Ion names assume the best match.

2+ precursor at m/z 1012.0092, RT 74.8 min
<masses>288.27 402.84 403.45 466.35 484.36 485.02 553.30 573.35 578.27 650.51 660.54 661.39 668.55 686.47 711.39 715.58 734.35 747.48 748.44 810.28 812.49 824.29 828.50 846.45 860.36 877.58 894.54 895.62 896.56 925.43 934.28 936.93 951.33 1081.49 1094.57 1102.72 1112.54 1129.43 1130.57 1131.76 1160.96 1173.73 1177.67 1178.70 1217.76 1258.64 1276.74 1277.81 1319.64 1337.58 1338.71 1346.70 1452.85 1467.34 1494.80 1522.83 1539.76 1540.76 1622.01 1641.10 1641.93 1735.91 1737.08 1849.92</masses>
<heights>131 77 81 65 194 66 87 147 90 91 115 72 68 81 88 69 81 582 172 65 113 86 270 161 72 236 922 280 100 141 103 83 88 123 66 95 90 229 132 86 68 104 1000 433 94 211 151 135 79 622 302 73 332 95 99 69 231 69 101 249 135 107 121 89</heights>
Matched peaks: y2 288.27, y3 403.45, b5-H2O 466.35, b5 484.36, b6-H2O 553.30, y5 573.35, y6 or y12-H2O^2 660.54, b7-H2O 668.55, b7 686.47, y7 747.48, y7+i 748.44, b8-H2O 828.50, b8 846.45, y16^2 or y8-NH3 877.58, y8 894.54, y8+i 895.62, y17^2 934.28, y11 1177.67, y11+i 1178.70, b12-H2O 1258.64, b12 1276.74, b12+i 1277.81, y12-H2O 1319.64, y12 1337.58, y12+i 1338.71, b13-NH3 1346.70, y13 1452.85, y14-NH3 1522.83, y14 1539.76, y14+i 1540.76, b17 1735.91, b17+i 1737.08, y17-NH3 1849.92
Best hit: GVILTSDC(+57.02)PSVFSSGLDLR, 0.99
Modifications: carbamidomethylation on C8; Elemental formula: C87H143N23O30S; Share of listed intensity explained: 71%; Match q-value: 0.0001

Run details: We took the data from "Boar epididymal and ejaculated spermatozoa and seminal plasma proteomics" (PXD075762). Organism(s): Sus scrofa domesticus. Sample conditions: strain: Pietrain; material: epididymal spermatozoa; health: mature fertile; fraction: gel band 14; extract: SDS extraction, SDS-PAGE in-gel tryptic digest. Digestion enzyme: trypsin. These are CID spectra acquired on LTQ Orbitrap Velos. Fragments were measured at unit resolution, so match them within 0.5 m/z.